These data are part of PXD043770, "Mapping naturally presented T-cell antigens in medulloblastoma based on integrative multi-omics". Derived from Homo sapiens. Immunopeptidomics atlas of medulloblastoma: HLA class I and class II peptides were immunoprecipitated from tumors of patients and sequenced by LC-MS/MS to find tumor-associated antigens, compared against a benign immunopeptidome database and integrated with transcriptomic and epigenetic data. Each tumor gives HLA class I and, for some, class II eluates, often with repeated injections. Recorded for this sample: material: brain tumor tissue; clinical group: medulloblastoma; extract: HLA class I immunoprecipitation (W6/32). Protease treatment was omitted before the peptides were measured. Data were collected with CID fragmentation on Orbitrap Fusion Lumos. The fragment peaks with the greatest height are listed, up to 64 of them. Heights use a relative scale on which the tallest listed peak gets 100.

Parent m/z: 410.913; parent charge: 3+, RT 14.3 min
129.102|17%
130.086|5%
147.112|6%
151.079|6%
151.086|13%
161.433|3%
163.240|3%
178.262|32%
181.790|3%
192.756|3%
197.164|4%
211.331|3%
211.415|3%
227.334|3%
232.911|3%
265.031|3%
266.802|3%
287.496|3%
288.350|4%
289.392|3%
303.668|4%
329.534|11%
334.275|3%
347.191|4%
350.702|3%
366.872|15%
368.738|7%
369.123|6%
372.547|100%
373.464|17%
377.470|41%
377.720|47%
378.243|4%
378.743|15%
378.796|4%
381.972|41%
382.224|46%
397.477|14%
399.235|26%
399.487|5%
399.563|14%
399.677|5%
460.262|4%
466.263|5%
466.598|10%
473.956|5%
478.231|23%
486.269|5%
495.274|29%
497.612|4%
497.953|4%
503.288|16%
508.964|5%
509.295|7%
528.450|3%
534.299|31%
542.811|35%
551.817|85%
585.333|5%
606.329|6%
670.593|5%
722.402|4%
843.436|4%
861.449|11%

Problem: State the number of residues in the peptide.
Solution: Residue count: 11.

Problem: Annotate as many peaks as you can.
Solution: 129.102 y1-H2O | 130.086 y1-NH3 | 147.112 y1 | 303.668 y5^2 | 347.191 y3 | 368.738 b7-NH3^2 | 478.231 y4 | 486.269 y9-H2O^2 | 495.274 y9^2 | 534.299 b10-NH3^2 | 542.811 b10^2 | 551.817 y10^2 | 606.329 y5 | 843.436 y8-H2O | 861.449 y8

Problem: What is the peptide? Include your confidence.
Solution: KIKSPAKMAEK
Match confidence: 99%

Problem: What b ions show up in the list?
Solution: b10.

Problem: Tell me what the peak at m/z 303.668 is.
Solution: Identity of m/z 303.668: y5^2 - the last 5 residues (KMAEK), charge 2+.

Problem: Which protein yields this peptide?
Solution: Regulator of G-protein signaling 5 (RGS5, O15539), residues 102 to 112.

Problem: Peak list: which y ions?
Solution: y1, y3, y4, y5, y8, y9 and y10.